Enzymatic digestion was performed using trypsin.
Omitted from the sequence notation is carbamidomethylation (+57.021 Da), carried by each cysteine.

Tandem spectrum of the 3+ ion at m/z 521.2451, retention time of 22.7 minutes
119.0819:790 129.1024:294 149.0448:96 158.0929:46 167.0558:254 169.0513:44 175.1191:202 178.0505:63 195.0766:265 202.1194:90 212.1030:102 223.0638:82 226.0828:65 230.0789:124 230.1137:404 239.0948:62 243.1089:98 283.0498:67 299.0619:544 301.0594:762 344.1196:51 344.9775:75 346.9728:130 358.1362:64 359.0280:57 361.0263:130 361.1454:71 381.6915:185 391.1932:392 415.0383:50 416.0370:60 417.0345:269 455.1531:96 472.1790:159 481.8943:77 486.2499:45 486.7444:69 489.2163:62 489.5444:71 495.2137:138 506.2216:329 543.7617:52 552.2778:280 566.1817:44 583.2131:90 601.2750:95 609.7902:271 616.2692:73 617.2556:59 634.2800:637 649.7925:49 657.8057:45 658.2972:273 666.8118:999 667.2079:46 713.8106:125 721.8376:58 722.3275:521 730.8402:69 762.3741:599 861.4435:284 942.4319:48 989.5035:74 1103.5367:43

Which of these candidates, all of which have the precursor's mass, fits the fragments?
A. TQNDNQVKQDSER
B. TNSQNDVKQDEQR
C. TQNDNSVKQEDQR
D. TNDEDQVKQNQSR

Selected: A, TQNDNQVKQDSER.

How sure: near certain
Assigned peaks: 158.0929 y1-NH3; 175.1191 y1; 202.1194 a2; 212.1030 b2-H2O; 230.0789 internal-ND; 230.1137 b2; 243.1089 internal-QN; 344.1196 internal-NDN; 358.1362 internal-QND; 381.6915 y6++; 391.1932 y3; 472.1790 internal-QNDN; 486.2499 y8-H2O++; 486.7444 y8-NH3++; 506.2216 y4; 543.7617 y9-NH3++; 552.2778 y9++; 601.2750 y10-NH3++; 609.7902 y10++; 616.2692 y5-H2O; 617.2556 y5-NH3; 634.2800 y5; 657.8057 y11-H2O++; 658.2972 y11-NH3++; 666.8118 y11++; 721.8376 y12-H2O++; 722.3275 y12-NH3++; 730.8402 y12++; 762.3741 y6; 861.4435 y7; 989.5035 y8; 1103.5367 y9